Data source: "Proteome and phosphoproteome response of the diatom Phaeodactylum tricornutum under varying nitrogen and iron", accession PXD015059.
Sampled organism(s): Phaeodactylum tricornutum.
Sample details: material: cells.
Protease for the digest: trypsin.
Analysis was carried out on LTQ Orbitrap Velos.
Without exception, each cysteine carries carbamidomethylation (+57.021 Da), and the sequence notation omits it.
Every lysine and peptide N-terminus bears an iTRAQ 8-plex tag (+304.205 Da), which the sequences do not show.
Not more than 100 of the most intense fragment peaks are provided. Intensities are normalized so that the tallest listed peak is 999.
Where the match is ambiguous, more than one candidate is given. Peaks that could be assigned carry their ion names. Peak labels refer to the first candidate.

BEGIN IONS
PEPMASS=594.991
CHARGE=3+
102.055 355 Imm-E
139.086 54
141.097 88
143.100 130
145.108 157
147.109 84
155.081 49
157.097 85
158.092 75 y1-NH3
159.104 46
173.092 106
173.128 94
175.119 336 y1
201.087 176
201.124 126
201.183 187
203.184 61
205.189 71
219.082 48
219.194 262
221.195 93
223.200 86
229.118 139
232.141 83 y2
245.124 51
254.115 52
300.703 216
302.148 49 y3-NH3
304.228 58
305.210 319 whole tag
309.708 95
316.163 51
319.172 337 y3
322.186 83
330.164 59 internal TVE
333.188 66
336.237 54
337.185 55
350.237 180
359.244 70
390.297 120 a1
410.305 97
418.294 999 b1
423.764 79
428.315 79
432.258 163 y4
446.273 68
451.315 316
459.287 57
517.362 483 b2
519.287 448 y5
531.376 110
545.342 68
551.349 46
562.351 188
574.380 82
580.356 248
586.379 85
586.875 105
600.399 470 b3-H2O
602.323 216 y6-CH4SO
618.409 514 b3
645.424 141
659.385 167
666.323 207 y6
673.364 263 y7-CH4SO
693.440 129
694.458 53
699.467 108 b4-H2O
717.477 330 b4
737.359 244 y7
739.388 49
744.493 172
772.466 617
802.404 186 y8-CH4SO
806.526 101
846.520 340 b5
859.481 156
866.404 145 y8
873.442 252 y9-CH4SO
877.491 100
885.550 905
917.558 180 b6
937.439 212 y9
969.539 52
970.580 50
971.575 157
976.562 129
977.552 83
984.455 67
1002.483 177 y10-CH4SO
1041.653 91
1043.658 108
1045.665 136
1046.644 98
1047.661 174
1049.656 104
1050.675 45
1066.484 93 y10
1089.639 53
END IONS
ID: LVTVEAEAM[+15.9949]SISGR - 99%
Modifications: oxidation on M9 | Chemical formula: C68[13C]7H131N20[15N]O26S | Theoretical neutral mass: 1781.9500 Da | Matched intensity: 47% | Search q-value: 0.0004 | Protein: Myosin D (C6JVY6) | Residues: 1597-1610 | Protein's organism: Phaeodactylum tricornutum